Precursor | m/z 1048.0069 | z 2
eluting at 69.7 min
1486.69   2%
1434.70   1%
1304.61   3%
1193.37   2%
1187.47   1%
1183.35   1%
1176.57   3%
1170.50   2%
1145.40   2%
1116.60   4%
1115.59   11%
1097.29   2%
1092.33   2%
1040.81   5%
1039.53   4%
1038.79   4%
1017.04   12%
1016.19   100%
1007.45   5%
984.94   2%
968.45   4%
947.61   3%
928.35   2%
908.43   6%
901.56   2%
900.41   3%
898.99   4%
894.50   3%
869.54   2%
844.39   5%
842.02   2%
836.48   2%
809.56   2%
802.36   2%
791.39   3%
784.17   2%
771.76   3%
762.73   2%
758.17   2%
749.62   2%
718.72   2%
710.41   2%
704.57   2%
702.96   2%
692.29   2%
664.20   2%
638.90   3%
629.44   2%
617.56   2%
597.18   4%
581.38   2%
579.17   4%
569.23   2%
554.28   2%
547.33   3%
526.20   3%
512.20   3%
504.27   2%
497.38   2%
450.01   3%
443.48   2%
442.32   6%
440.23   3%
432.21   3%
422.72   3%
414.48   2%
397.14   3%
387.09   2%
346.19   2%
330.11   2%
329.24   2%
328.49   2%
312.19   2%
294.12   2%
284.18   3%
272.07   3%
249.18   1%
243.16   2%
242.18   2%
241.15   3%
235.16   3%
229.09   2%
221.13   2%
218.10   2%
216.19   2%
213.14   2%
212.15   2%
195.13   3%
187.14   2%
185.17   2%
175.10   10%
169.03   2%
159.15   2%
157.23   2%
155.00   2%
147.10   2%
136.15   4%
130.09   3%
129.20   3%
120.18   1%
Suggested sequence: AYGGTFLQFSDYM(+15.99)RPAVR, probability 0.90
PTMs: oxidation on M13 | Backbone bonds with an ion: 6 of 17 | Protein match: Transketolase (tkt, A0QWY0) | Protein's organism: Mycolicibacterium smegmatis | Observed mass: 2093.999 Da | Order not shown by the fragments: A1-Y2, G3-T5, L7-D11, Y12-R14, P15-V17
Fragment annotation: 175.10 is y1 | 442.32 is y4 | 908.43 is y7 | 136.15 is Y immonium | 968.45 is b9-NH3 | 579.17 is b6-H2O | 597.18 is b6 | 450.01 is b5 | 432.21 is b5-H2O | 235.16 is b2 | 581.38 is y5-NH3 | 569.23 is a6 | 443.48 is y4 isotope | 1187.47 is b11

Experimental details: In terms of species, the sample is from Mycolicibacterium smegmatis. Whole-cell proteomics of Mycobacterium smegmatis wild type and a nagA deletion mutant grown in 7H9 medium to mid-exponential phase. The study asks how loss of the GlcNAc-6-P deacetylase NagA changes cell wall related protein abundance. Cells grown in 7H9 to OD600 0.8, lysed by lysozyme, bead-beating and sonication; proteins run briefly on SDS-PAGE, in-gel trypsin digestion; nanoLC on Orbitrap Fusion, HCD, label-free. Recorded for this sample: material: whole cells; medium: Middlebrook 7H9; time: mid-exponential phase (OD600 0.8); genotype: nagA deletion mutant. Proteolytic enzyme: trypsin. Which instrument? Orbitrap Fusion. The fragment scans are low resolution (about ±0.5 m/z).